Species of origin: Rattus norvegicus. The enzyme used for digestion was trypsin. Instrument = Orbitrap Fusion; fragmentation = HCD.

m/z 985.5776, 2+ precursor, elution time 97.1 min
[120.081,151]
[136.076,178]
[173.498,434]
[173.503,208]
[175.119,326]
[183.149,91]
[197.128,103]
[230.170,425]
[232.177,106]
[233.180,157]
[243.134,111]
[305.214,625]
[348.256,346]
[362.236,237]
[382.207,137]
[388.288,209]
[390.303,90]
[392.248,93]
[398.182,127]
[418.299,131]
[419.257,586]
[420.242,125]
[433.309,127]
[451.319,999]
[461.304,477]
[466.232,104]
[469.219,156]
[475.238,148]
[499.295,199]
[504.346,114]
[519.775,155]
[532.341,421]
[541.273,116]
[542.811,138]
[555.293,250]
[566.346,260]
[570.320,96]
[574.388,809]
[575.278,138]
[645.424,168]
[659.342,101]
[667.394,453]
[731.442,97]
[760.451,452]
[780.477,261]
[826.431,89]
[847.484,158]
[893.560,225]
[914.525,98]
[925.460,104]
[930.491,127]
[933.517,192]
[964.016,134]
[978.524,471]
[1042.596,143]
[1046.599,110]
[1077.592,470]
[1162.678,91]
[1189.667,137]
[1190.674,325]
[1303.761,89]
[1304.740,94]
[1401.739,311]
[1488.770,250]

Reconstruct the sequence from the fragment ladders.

Precursor record: m/z 985.5776 | charge 2+ | neutral mass 1969.141 Da.

y ions read from the C-terminal end; the starting point is water plus a proton (19.018):
y1 451.319: +432.301 = K(+304.21)
y2 566.346: +115.027 = D
y3 667.394: +101.048 = T
y4 780.477: +113.083 = L/I
y5 893.560: +113.083 = L/I
Remaining mass between the last y ion and MH+: 1076.59 = a gap of unknown composition

The b-ion series, read from the N-terminus, with a start of 1.007 (one proton):
b1 419.257: +418.250 = N with the terminal +304.21
b2 532.341: +113.084 = L/I
b3 645.424: +113.083 = L/I
b4 760.451: +115.027 = D
b5 847.484: +87.033 = S
b6 978.524: +131.040 = M
b7 1077.592: +99.068 = V
b8 1190.674: +113.082 = L/I
b9 1303.761: +113.087 = L/I
Step from the final b ion to the whole peptide (MH+ - H2O): 648.38 = a gap of unknown composition

The spectrum is assigned to [TMTpro]-NLLDSMVLITDK[TMTpro], calculated mass 1969.141 Da. These steps cannot tell L from I.

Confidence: secure, 99%
Ion assignments: 305.21: cleaved tag, 419.26: b1, 433.31: y1-18, 451.32: y1, 504.35: a2, 532.34: b2, 566.35: y2, 645.42: b3, 667.39: y3, 760.45: b4, 780.48: y4, 847.48: b5, 893.56: y5, 978.52: b6, 1077.59: b7, 1162.68: a8, 1190.67: b8, 1303.76: b9